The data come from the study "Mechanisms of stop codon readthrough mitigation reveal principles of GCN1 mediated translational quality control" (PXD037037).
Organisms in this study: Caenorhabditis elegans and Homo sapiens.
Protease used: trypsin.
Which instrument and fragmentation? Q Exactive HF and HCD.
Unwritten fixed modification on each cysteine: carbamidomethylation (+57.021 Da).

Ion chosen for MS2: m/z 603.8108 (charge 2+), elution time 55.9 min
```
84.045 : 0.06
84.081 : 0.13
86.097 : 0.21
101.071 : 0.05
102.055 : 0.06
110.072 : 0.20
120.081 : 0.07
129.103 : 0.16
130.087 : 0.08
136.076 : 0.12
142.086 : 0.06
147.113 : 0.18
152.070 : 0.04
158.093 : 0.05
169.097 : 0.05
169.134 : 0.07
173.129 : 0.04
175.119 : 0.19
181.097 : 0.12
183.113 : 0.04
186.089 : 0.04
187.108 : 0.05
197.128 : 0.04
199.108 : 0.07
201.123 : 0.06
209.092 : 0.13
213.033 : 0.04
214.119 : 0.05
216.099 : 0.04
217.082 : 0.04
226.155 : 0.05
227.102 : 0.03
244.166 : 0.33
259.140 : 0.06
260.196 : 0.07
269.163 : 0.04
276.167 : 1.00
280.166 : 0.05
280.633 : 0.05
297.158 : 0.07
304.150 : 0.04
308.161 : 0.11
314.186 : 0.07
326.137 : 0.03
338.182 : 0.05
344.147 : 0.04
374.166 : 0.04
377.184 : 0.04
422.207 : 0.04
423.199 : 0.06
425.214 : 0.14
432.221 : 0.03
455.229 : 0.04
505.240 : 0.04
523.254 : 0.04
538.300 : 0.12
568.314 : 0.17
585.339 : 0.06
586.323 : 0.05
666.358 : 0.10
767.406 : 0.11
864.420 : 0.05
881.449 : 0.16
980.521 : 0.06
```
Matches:
  EPVNTQLSYR - 99%
Mass error: +2.5 ppm
Matched peaks: 84.045 is Imm-E-H2O, 86.097 is Imm-L/I, 101.071 is Imm-Q, 102.055 is a1+, 136.076 is Imm-Y, 158.093 is y1-NH3+, 175.119 is y1+, 199.108 is a2+, 209.092 is b2-H2O+, 227.102 is b2+, 308.161 is b3-H2O+, 338.182 is y2+, 422.207 is b4-H2O+, 425.214 is y3+, 432.221 is y7-H2O++, 523.254 is b5-H2O+, 538.300 is y4+, 666.358 is y5+, 767.406 is y6+, 864.420 is y7-NH3+, 881.449 is y7+, 980.521 is y8+